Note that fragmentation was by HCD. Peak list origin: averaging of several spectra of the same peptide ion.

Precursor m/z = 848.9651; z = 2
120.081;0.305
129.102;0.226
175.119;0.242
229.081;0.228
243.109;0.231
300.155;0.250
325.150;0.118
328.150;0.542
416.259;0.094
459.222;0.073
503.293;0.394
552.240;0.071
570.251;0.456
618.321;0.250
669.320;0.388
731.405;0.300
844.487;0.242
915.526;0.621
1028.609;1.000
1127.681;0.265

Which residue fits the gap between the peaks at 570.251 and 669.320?
They sit 99.069 apart, and that matches valine (V) (residue mass 99.068).

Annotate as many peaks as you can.
y1 +R	175.12
y4 +GAL	416.26
y5 +S	503.29
y6 +D	618.32
y7 +L	731.41
y8 +L	844.49
y9 +A	915.53
y10 +I	1028.61
y11 +V	1127.68
b2 +(+27.99)-EA	229.08
b3 +V	328.15
b5 +NQ	570.25
b6 +V	669.32
b5-H2O	552.24
a3	300.16
internal NQ	243.11

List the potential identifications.
(+27.99)-EAVNQVIALLDSGALR - 0.99

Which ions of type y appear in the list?
y1, y4, y5, y6, y7, y8, y9, y10 and y11.